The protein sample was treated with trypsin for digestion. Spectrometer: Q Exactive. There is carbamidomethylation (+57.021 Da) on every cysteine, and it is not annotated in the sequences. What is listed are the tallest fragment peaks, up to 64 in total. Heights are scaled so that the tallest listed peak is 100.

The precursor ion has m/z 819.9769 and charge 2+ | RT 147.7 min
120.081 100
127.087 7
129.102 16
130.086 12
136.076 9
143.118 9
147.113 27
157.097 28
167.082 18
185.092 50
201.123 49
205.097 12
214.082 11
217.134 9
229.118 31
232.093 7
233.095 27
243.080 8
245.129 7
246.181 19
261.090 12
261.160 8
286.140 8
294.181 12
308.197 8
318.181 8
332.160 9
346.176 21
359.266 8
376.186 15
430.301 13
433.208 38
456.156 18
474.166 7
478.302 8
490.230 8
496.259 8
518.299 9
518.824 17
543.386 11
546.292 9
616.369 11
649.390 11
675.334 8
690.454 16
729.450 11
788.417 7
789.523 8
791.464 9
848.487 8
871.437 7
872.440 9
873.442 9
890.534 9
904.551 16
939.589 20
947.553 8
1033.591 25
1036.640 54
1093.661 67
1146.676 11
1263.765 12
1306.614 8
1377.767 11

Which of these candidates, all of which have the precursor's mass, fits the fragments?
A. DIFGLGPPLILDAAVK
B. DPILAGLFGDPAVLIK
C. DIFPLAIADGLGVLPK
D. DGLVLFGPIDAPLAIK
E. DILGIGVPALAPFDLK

A: DIFGLGPPLILDAAVK. Matched b and y ions: 13 for A, 2 for B, 4 for C, 2 for D and 3 for E.

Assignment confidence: confident, 99%
Fragment matches:
y1 +K	147.113
y2 +V	246.181
y6	616.369
y7 +I	729.450
y9 +PL	939.589
y10 +P	1036.640
y10(2+)	518.824
y11 +G	1093.661
y13 +GL	1263.765
b2 +DI	229.118
b3 +F	376.186
b4 +G	433.208
b5 +L	546.292
y1-H2O	129.102
y1-NH3	130.086
a2	201.123
a5	518.299
int. FG	205.097
int. IF	261.160
int. PPL	308.197
int. IFG	318.181
int. PPLILD	649.390
F immonium	120.081